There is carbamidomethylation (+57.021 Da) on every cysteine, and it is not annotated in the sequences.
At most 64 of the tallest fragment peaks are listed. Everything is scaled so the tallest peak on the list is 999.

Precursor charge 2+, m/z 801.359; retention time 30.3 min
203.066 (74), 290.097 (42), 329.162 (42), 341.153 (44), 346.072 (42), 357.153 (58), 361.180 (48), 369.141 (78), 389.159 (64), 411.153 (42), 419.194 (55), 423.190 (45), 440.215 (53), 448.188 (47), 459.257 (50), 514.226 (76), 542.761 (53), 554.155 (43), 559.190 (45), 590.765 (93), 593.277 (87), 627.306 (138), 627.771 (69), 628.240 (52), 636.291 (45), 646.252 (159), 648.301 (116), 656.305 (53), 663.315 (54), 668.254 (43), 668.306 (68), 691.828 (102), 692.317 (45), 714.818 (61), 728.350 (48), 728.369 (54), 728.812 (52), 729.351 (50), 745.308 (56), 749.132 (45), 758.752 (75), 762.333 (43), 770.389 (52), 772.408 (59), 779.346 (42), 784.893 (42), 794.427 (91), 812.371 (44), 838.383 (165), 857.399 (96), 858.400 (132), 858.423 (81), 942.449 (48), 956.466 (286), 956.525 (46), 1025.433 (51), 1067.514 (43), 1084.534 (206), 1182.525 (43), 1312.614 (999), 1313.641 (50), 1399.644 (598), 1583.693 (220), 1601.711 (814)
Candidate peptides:
  SDSPMQVETIDDHK (prob. 99%)
PTMs: none
Calculated monoisotopic mass: 1600.7039 Da
Intensity explained: 59%
Bond coverage: 8 of 13
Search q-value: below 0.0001
Protein match: Neural cell adhesion molecule L1 (l1cama, A0A8K9X6J6)
Location: 983-996
Marked peaks: 1312.61 -> y11+; 1601.71 -> prec+; 1399.64 -> y12+; 956.47 -> y8+; 1084.53 -> y9+; 646.25 -> b6+; 627.31 -> y5+; 648.30 -> y11-NH3++; 691.83 -> y12-NH3++; 857.40 -> y7+; 369.14 -> b4-H2O+; 514.23 -> y4+; 203.07 -> b2+; 745.31 -> b7+; 542.76 -> y9++; 628.24 -> b6-H2O+; 728.35 -> y6+; 1067.51 -> y9-NH3+; 290.10 -> b3+

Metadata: Protease used: trypsin. The measurements were made on timsTOF Pro.